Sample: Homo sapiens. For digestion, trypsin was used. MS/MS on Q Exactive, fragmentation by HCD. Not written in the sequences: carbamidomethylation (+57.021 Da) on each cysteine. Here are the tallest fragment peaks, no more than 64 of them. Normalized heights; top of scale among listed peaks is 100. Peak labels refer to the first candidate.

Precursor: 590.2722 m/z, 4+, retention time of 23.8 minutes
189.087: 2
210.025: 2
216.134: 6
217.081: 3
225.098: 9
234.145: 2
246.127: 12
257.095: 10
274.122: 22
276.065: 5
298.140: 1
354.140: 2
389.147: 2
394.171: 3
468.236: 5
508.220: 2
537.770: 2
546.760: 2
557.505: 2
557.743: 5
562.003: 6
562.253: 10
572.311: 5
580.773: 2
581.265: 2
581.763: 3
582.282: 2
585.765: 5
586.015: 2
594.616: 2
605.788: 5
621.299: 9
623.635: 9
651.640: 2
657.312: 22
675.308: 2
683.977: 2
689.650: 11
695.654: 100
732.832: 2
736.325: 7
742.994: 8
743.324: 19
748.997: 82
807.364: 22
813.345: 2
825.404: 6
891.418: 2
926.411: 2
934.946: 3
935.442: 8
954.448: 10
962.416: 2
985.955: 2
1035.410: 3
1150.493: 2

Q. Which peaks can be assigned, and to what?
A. y2 +SK at 234.145 | y3 +C at 394.171 | y4 +N at 508.220 | y5 +L at 621.299 | y6 +D at 736.325 | y7 +A at 807.364 | y8^2 +K at 468.236 | y11^2 +STS at 605.788 | y16^2 at 891.418 | y16^3 at 594.616 | y17^2 +S at 934.946 | y17^3 at 623.635 | y18^3 +T at 657.312 | y19^3 +D at 695.654 | y20^3 +C at 748.997 | y20^4 at 562.003 | b2 +LC at 274.122 | b3 +D at 389.147 | y2-18 at 216.134 | y17-17^2 at 926.411 | a2 at 246.127 | parent-18^4 at 585.765 | parent-17^4 at 586.015 | int. TS at 189.087 | int. DT at 217.081 | int. CD at 276.065 | y20^4 isotope at 562.253

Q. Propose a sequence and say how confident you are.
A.
1. LCDTSSARQESTSKADLNCSK (99%)